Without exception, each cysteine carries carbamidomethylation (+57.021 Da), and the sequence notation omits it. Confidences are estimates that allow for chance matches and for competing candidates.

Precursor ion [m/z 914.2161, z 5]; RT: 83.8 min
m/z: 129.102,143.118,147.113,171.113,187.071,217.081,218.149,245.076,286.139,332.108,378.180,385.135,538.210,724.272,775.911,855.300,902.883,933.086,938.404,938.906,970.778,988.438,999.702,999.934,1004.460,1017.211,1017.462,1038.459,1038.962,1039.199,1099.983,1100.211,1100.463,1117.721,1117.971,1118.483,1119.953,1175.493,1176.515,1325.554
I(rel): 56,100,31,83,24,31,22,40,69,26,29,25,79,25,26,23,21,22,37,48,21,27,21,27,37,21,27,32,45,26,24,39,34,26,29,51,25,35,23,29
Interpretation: VADESAENCDKSLHTLFGDKLCTVATLRETYGEMADCCAK with an M+1 precursor (0.80); alternatively VADESAEN[Deamidated]CDKSLHTLFGDKLCTVATLRETYGEMADCCAK (0.10)
Either deamidation, or the instrument picked a heavier isotope.
Protein match: Albumin (ALB, P02768) | Residues: 78-117 | Organism: Homo sapiens
Peak identities for the leading candidate: 129.10 y1-H2O; 143.12 a2; 147.11 y1; 171.11 b2; 187.07 internal AD; 217.08 internal ES; 218.15 y2; 245.08 internal DE; 286.14 b3; 332.11 internal DES; 378.18 y3; 538.21 y4; 724.27 y6; 902.88 y15++; 938.40 y16++; 938.91 y16++ isotope; 1038.46 y18++; 1038.96 y18++ isotope; 1118.48 y19++

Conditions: The origin of the sample is Homo sapiens. Conditions of this sample: clinical group: histologically normal; time: fetal; material: liver; extract: basic reversed-phase peptide fractionation; method: basic reversed-phase fractionation, LTQ Orbitrap Elite; fraction: 25. MS2 fragmentation method: HCD.